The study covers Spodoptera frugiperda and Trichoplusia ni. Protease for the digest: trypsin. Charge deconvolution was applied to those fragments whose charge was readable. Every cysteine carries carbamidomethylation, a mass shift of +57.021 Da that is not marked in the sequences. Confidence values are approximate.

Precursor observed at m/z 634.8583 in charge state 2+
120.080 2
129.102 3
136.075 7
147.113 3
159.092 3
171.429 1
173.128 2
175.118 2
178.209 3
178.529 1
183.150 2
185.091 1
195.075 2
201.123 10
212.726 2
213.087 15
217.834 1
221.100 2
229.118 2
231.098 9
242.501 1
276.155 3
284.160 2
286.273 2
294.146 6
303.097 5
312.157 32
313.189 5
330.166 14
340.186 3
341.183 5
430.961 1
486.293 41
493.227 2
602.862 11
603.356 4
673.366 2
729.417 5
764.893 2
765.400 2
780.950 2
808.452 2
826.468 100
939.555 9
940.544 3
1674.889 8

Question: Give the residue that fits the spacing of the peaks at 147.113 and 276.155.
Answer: Measured gap 129.042 versus residue mass 129.043: a match to glutamate (E).

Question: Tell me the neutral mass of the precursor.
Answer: A neutral mass of 1267.702 Da follows from (m/z − 1.00728) × 2.

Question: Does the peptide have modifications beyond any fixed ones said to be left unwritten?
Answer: Modifications to report: none.

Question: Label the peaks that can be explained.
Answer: 147.113 = y1 +K, 276.155 = y2 +E, 486.293 = y4 +PI, 729.417 = y7 +SGV, 826.468 = y8 +P, 939.555 = y9 +L, 231.098 = b2 +ET, 330.166 = b3 +V, 129.102 = y1-H2O, 808.452 = y8-H2O, 213.087 = b2-H2O, 312.157 = b3-H2O, 173.128 = internal TV-CO, 185.091 = internal PS, 201.123 = internal TV, 340.186 = internal PIE, 341.183 = internal PSGV

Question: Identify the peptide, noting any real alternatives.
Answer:
- ETVLPSGVPIEK (99%)

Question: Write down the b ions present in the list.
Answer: b2 and b3.

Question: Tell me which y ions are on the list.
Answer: y1, y2, y4, y7, y8 and y9.

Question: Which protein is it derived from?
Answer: unspecific monooxygenase (LOC113492981, A0A7E5VE30, Trichoplusia ni), residues 372 to 383.